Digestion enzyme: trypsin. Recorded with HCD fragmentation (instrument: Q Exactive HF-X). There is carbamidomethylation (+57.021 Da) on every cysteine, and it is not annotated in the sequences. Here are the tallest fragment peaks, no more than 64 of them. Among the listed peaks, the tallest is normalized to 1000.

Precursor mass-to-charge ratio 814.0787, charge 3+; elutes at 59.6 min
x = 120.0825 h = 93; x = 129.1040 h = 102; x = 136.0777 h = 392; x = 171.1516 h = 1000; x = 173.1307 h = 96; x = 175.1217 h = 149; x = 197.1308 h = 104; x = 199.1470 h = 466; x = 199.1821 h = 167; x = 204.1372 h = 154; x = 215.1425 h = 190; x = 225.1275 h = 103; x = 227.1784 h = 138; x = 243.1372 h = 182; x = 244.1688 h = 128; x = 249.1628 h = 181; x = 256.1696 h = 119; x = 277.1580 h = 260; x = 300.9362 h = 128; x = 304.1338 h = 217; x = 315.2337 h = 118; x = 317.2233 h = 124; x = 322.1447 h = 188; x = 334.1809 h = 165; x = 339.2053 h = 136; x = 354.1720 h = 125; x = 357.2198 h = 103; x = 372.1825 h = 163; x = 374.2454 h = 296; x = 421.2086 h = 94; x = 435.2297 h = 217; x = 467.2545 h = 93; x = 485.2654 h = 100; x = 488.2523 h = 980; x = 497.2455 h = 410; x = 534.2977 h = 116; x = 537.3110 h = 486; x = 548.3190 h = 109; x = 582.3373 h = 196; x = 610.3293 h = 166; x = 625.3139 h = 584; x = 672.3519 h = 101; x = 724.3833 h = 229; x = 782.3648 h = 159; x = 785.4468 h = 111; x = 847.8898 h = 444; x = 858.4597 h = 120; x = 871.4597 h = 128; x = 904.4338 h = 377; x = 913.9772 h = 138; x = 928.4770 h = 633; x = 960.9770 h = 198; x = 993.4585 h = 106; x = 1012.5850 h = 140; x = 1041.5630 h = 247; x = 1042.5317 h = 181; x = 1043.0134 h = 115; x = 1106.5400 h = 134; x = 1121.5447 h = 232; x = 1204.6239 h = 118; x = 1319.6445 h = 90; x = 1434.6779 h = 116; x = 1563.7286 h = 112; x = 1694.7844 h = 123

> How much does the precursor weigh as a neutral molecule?
By the relation M = (m/z − 1.00728) × 3, M is 2439.214 Da.

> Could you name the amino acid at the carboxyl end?
Arginine, written R.

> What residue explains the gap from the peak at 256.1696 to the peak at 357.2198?
The peaks are 101.0502 apart, matching threonine (T) with residue mass 101.0477.

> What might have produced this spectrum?
VVGTYLIMEDDYLGFVHPSER (99%)

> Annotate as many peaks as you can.
120.0825 [imm(F)], 136.0777 [imm(Y)], 171.1516 [a2], 175.1217 [y1], 199.1470 [b2], 199.1821 [int LI-28], 227.1784 [int LI], 249.1628 [int YL-28], 256.1696 [b3], 277.1580 [int YL], 304.1338 [int GTY-18], 322.1447 [int GTY], 334.1809 [int YLG], 339.2053 [b4-18], 357.2198 [b4], 435.2297 [int GTYL], 488.2523 [y4], 625.3139 [y5], 724.3833 [y6], 782.3648 [y13^2+], 847.8898 [y14^2+], 871.4597 [y7], 904.4338 [y15^2+], 928.4770 [y8], 960.9770 [y16^2+], 1041.5630 [y9], 1121.5447 [y19^2+], 1204.6239 [y10], 1319.6445 [y11], 1434.6779 [y12], 1563.7286 [y13], 1694.7844 [y14]

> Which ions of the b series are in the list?
b2, b3 and b4.